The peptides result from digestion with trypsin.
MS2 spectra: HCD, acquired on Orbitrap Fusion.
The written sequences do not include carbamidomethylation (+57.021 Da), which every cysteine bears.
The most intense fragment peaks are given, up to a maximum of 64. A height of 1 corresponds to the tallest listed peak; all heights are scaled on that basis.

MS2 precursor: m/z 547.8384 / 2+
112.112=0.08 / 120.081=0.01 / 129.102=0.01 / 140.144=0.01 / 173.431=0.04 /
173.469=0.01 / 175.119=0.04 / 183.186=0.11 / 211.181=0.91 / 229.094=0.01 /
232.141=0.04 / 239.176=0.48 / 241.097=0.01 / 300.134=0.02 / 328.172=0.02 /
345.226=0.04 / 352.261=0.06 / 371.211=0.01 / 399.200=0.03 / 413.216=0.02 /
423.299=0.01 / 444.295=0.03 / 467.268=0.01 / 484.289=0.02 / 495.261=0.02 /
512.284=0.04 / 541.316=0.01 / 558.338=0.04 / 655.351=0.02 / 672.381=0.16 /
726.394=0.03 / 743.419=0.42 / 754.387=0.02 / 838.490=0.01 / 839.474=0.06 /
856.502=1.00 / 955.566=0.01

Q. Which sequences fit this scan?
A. [Delta:H(2)C(2)]-IVIANNVIGR (85%)

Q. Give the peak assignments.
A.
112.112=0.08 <a1> / 120.081=0.01 <?> / 129.102=0.01 <?> / 140.144=0.01 <?> / 173.431=0.04 <?> /
173.469=0.01 <?> / 175.119=0.04 <y1> / 183.186=0.11 <?> / 211.181=0.91 <a2> / 229.094=0.01 <int(NN)> /
232.141=0.04 <y2> / 239.176=0.48 <b2> / 241.097=0.01 <?> / 300.134=0.02 <int(ANN)> / 328.172=0.02 <?> /
345.226=0.04 <y3> / 352.261=0.06 <b3> / 371.211=0.01 <?> / 399.200=0.03 <int(ANNV)> / 413.216=0.02 <int(IANN)> /
423.299=0.01 <b4> / 444.295=0.03 <y4> / 467.268=0.01 <?> / 484.289=0.02 <?> / 495.261=0.02 <?> /
512.284=0.04 <?> / 541.316=0.01 <y5-NH3> / 558.338=0.04 <y5> / 655.351=0.02 <y6-NH3> / 672.381=0.16 <y6> /
726.394=0.03 <y7-NH3> / 743.419=0.42 <y7> / 754.387=0.02 <?> / 838.490=0.01 <?> / 839.474=0.06 <y8-NH3> /
856.502=1.00 <y8> / 955.566=0.01 <y9>